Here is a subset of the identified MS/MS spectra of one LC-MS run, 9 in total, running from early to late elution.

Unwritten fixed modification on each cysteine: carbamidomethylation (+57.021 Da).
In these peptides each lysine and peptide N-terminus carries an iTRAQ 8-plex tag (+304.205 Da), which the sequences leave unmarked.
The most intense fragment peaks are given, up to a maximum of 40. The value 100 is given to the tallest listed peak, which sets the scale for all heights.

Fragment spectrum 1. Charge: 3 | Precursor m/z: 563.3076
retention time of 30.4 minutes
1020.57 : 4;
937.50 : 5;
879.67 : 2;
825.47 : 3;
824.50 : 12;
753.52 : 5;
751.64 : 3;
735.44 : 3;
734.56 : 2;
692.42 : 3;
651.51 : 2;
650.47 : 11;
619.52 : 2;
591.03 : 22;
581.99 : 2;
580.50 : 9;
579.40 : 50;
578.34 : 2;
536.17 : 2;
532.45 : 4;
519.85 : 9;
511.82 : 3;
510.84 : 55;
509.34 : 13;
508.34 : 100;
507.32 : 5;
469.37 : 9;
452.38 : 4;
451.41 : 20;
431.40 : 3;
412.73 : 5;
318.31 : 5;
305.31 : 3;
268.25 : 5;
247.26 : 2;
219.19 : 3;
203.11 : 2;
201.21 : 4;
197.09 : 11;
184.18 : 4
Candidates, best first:
#1 N[Deamidated]DM[Oxidation]AALTAAGK, probable
Marked peaks:
b5++: 412.73
y1+: 451.41
y1+ M+1: 452.38
b6++: 469.37
a2+: 507.32
y2+: 508.34
y2+ M+1: 509.34
b7-H2O++: 510.84
b7++: 519.85
y3+: 579.40
y3+ M+1: 580.50
b9-H2O++: 581.99
b9++: 591.03
b10++: 619.52
y4+: 650.47
y4+ M+1: 651.51
b4-H2O+: 735.44
y5+: 751.64
b4+: 753.52
b5+: 824.50
b5+ M+1: 825.47
b6+: 937.50
b7-H2O+: 1020.57

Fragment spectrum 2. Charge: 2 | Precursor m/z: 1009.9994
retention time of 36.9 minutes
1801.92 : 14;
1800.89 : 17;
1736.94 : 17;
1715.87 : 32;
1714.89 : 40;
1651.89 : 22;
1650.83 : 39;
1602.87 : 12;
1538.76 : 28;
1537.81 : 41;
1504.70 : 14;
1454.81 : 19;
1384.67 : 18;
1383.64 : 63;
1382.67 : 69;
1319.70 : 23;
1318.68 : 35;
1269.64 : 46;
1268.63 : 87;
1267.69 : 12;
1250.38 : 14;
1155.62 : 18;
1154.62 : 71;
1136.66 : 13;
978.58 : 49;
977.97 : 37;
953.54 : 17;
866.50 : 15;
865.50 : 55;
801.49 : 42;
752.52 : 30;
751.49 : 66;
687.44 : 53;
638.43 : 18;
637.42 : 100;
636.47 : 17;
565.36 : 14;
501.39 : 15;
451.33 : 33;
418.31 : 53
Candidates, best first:
#1 IM[Oxidation]ADNPSW[Dioxidation]DGEK, probable
Marked peaks:
b1+: 418.31
y1+: 451.33
b2+: 565.36
b3+: 636.47
y3+: 637.42
y3+ M+1: 638.43
b4+: 751.49
y11++: 801.49
b5+: 865.50
b5+ M+1: 866.50
y5-NH3+: 953.54
y7-H2O+: 1136.66
y7+: 1154.62
y7+ M+1: 1155.62
b8+: 1267.69
y8+: 1268.63
y8+ M+1: 1269.64
b9+: 1382.67
y9+: 1383.64
y9+ M+1: 1384.67
y10+: 1454.81

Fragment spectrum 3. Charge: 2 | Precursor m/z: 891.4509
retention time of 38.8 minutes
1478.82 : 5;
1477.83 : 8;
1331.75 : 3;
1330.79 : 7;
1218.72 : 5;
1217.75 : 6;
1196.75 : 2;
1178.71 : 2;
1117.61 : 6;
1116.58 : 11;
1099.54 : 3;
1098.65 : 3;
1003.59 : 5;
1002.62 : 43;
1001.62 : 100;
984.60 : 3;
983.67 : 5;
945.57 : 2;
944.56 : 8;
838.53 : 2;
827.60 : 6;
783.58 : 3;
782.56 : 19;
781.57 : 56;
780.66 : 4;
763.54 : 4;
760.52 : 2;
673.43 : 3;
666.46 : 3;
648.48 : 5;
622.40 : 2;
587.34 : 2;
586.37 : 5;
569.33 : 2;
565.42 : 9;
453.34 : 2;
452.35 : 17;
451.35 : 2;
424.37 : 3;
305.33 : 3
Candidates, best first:
#1 FLTN[Deamidated]GPSSSPGQER, confident
Marked peaks:
a1+: 424.37
b1+: 452.35
b1+ M+1: 453.34
b2+: 565.42
y5-NH3+: 569.33
y5+: 586.37
y5+ M+1: 587.34
b3-H2O+: 648.48
b3+: 666.46
y6+: 673.43
y7+: 760.52
b4-H2O+: 763.54
b4+: 781.57
b4+ M+1: 782.56
b5+: 838.53
y9+: 944.56
y9+ M+1: 945.57
y10-H2O+: 983.67
y10+: 1001.62
y10+ M+1: 1002.62
y11-H2O+: 1098.65
y11-NH3+: 1099.54
y11+: 1116.58
y11+ M+1: 1117.61
b9-H2O+: 1178.71
b9+: 1196.75
y12+: 1217.75
y12+ M+1: 1218.72
y13+: 1330.79
y13+ M+1: 1331.75
b12+: 1478.82

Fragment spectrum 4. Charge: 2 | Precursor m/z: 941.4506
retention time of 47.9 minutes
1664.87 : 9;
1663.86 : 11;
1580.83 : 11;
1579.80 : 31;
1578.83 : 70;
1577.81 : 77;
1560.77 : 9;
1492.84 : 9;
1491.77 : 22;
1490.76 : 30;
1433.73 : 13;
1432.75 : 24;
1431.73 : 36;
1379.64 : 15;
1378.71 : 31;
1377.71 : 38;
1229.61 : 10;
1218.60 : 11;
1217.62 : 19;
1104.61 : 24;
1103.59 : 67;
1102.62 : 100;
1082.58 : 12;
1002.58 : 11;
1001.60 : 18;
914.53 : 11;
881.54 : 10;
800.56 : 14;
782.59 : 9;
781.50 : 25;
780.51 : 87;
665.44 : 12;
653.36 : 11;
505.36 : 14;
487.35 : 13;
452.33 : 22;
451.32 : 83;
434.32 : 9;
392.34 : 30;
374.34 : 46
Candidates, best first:
#1 SICDTSNFSDYIR, confident
Marked peaks:
b1+: 392.34
y3-NH3+: 434.32
y3+: 451.32
y3+ M+1: 452.33
b2-H2O+: 487.35
b2+: 505.36
y5+: 653.36
b3+: 665.44
b4+: 780.51
b4+ M+1: 781.50
y6+: 800.56
b5+: 881.54
y7+: 914.53
y8+: 1001.60
y8+ M+1: 1002.58
b7+: 1082.58
y9+: 1102.62
y9+ M+1: 1103.59
y10+: 1217.62
y10+ M+1: 1218.60
b8+: 1229.61
y11+: 1377.71
y11+ M+1: 1378.71
b10+: 1431.73
b10+ M+1: 1432.75
y12+: 1490.76
y12+ M+1: 1491.77
b11-NH3+: 1577.81
b11-NH3+ M+1: 1578.83

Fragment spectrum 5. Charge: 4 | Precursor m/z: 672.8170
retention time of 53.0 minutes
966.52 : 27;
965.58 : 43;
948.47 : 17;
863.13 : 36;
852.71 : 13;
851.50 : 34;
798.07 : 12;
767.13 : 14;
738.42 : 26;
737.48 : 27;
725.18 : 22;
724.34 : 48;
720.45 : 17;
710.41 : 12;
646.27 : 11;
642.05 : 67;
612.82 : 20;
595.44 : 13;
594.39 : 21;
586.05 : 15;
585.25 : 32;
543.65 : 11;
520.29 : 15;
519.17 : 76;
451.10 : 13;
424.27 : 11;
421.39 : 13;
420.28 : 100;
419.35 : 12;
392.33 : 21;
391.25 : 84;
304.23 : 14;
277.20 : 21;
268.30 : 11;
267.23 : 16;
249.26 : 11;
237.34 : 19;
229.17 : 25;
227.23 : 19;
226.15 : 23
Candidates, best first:
#1 DVHEDSVTIFFENNW[Dioxidation]QSER, probable
Marked peaks:
y2+: 304.23
y3+: 391.25
b1+: 420.28
b1+ M+1: 421.39
b5++: 451.10
y4+: 519.17
y4+ M+1: 520.29
b8++: 594.39
b9-H2O++: 642.05
b10++ or y17+++: 724.34
y5+: 737.48
b11++: 798.07
y6+ or y13++: 851.50
y7-NH3+: 948.47
y7+: 965.58
y7+ M+1: 966.52

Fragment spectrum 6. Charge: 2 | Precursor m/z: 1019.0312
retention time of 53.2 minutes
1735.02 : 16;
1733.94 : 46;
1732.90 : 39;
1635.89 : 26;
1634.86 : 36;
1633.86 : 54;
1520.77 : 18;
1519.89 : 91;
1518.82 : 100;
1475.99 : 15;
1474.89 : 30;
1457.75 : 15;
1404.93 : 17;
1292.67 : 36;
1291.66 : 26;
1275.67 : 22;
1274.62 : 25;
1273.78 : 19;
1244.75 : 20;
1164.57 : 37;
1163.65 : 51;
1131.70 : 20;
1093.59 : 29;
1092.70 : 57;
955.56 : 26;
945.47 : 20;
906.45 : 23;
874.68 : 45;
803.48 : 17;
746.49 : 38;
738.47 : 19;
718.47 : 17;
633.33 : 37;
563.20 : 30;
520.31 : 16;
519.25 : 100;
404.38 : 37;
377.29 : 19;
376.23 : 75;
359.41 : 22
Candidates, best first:
#1 VDNIQAGELTEGIW[Dioxidation]R, probable
Marked peaks:
a1+: 376.23
b1+: 404.38
b2+: 519.25
b2+ M+1: 520.31
y4+: 563.20
b3+: 633.33
a4+: 718.47
b4+: 746.49
b5+: 874.68
y7+: 906.45
b6+: 945.47
y9+: 1092.70
y9+ M+1: 1093.59
b8+: 1131.70
y10+: 1163.65
y10+ M+1: 1164.57
b9+: 1244.75
y11-H2O+: 1273.78
y11-NH3+: 1274.62
y11-NH3+ M+1: 1275.67
y11+: 1291.66
y12+: 1404.93
b11-NH3+: 1457.75
b11+: 1474.89
b11+ M+1: 1475.99
y13+: 1518.82
y13+ M+1: 1519.89
y14+: 1633.86
y14+ M+1: 1634.86

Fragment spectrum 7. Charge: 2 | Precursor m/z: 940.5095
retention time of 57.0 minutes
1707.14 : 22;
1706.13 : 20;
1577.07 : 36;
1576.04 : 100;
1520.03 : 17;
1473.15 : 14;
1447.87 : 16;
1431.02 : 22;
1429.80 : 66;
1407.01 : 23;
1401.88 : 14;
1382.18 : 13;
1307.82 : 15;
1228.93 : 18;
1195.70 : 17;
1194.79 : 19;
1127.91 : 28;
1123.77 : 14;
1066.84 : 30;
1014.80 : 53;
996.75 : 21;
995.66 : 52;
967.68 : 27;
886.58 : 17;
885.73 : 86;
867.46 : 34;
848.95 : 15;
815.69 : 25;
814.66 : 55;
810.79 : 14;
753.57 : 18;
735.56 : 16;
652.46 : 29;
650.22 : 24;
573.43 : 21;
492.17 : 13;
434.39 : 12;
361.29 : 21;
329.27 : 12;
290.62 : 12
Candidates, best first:
#1 EW[Dioxidation]TLEAGALVLADR, probable
Marked peaks:
y3+: 361.29
b1+: 434.39
y5+: 573.43
b2+: 652.46
b3-H2O+: 735.56
b3+: 753.57
y8+: 814.66
y8+ M+1: 815.69
y9+: 885.73
y9+ M+1: 886.58
a5+: 967.68
b5+: 995.66
y10+: 1014.80
b6+: 1066.84
b7+: 1123.77
y11+: 1127.91
b8+: 1194.79
b8+ M+1: 1195.70
y12+: 1228.93
b9+: 1307.82
b10+: 1407.01
b11+: 1520.03
b13+: 1706.13
b13+ M+1: 1707.14

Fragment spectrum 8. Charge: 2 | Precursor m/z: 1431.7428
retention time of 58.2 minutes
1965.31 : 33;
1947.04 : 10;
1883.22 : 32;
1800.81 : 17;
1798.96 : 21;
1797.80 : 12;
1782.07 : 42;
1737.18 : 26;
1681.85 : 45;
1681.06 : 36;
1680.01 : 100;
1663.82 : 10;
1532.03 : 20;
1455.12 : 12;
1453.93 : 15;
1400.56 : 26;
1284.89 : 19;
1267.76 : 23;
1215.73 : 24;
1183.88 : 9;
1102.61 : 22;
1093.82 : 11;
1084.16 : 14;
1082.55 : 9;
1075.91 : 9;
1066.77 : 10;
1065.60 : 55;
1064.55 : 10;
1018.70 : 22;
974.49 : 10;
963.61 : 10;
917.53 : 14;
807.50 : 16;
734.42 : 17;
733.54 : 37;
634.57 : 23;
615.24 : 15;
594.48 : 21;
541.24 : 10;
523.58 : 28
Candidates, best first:
#1 SLEVTM[Oxidation]TTPESVSDFYTLPVGIR, probable
Marked peaks:
b3+ or y11++: 634.57
b4+: 733.54
b4+ M+1: 734.42
b6-H2O+: 963.61
b7-H2O+: 1064.55
y9+ or y19++: 1065.60
b7+: 1082.55
b8+: 1183.88
y11+: 1267.76
y13+: 1453.93
y13+ M+1: 1455.12
y15+: 1680.01
y15+ M+1: 1681.06

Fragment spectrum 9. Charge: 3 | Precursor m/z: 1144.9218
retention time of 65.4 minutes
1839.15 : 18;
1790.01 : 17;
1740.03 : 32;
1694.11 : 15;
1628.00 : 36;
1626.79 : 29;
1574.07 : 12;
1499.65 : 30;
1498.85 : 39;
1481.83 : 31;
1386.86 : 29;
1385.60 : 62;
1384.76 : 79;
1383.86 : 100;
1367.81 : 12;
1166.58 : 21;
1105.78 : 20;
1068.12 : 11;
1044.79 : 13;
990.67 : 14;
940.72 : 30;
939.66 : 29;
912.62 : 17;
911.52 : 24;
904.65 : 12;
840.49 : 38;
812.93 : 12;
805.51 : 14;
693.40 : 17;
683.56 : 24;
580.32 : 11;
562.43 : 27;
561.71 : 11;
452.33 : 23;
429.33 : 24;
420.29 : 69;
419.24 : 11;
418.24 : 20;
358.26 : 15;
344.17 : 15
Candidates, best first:
#1 DAAHLVNQDDPNVLEIW[Dioxidation]NLVFIQYNR, probable
Marked peaks:
b1+: 420.29
y3+: 452.33
b3+: 562.43
y4+: 580.32
y5+: 693.40
y6+: 840.49
b6+: 911.52
b6+ M+1: 912.62
y7+: 939.66
y9+: 1166.58
y22++ or y10-NH3+: 1367.81
b10+: 1383.86
y12+: 1626.79
b13+: 1694.11
y13+: 1740.03
y14+: 1839.15

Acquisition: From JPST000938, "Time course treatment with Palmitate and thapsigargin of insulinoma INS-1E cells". Biological source: Rattus rattus. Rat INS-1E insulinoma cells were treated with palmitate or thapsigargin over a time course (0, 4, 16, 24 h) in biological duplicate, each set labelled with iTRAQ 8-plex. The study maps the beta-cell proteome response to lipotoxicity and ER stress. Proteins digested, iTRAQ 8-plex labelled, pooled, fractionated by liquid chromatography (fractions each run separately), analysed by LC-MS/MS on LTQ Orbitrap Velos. Sample details: material: INS-1E insulinoma cells; strain: INS-1E. Digestion protease: trypsin. Mass spectrometer LTQ Orbitrap Velos, fragmentation CID. Expect fragment mass errors of up to 0.5 m/z.